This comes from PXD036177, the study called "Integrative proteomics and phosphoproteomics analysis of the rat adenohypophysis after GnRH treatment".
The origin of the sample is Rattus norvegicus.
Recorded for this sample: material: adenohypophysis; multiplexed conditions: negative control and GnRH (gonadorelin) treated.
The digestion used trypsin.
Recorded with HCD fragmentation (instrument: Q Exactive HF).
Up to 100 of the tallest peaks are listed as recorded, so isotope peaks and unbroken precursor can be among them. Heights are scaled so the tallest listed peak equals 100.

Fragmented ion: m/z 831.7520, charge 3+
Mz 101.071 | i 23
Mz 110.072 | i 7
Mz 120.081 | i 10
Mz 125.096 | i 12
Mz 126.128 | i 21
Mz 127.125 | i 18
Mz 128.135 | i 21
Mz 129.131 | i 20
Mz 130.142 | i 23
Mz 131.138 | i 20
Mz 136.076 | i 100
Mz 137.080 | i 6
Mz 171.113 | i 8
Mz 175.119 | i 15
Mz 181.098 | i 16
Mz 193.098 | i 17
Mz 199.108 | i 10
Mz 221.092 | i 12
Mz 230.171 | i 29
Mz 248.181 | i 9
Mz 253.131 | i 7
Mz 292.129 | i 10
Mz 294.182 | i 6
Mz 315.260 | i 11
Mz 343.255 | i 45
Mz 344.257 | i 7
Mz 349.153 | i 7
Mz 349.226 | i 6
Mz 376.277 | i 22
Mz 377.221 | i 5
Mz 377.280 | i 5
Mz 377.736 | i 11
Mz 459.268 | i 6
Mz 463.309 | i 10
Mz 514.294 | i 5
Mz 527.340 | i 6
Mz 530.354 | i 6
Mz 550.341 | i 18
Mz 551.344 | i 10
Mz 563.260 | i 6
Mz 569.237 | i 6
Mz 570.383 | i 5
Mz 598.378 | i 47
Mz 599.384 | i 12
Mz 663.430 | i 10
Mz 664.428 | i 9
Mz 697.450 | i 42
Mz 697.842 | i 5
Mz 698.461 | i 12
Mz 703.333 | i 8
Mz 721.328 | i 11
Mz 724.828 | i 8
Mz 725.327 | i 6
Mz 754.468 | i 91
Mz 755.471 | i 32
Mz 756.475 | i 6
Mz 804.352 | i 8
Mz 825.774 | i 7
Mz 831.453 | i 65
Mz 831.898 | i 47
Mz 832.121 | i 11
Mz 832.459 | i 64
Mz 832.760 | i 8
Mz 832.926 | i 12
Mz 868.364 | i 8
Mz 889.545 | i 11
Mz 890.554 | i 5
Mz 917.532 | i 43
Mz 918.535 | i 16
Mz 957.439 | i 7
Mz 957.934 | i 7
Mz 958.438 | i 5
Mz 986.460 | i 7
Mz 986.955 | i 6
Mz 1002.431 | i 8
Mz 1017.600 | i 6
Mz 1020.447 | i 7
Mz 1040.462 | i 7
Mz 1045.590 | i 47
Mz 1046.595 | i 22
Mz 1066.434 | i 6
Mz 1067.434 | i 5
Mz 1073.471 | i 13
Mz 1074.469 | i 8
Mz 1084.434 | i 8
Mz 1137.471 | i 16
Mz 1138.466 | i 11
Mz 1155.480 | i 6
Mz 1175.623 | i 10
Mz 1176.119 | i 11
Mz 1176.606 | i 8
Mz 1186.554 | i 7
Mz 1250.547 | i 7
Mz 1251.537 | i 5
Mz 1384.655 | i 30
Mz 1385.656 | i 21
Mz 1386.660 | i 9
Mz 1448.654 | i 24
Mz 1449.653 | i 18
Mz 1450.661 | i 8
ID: none found
Neutral mass: 2492.234 Da